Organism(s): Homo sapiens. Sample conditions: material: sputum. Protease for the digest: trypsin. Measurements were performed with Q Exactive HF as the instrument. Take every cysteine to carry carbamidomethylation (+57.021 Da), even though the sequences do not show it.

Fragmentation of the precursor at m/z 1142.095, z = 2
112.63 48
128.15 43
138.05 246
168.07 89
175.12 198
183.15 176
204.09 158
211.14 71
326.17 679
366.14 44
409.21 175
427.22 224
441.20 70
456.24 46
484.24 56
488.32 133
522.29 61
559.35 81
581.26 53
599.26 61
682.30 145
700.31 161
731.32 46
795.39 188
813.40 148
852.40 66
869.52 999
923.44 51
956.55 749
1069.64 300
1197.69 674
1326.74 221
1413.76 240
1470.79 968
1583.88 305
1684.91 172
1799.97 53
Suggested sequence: ASDPLDTLGSEGALSPGGVASLLR, 0.99
Molecular formula: C97H163N27O36 | Theoretical neutral mass: 2282.1754 Da | Share of listed intensity explained: 88% | Bond coverage: 13 of 23 | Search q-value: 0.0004 | Observed mass: 2282.175 Da | Cleavage: one end was not made by the enzyme | Order taken from the database: A1-L5, G12-A13, P16-V19, S21-L23
Interpreted peaks:
y1	175.12
int PL-CO	183.15
int PL	211.14
int DPL	326.17
int PLDT	427.22
int DPLD	441.20
a5	456.24
b5	484.24
y4	488.32
y5	559.35
b6-H2O	581.26
b6	599.26
b7-H2O	682.30
b7	700.31
b8-H2O	795.39
b8	813.40
b9-H2O	852.40
y9	869.52
y10	956.55
y11	1069.64
y13	1197.69
y14	1326.74
y15	1413.76
y16	1470.79
y17	1583.88
y18	1684.91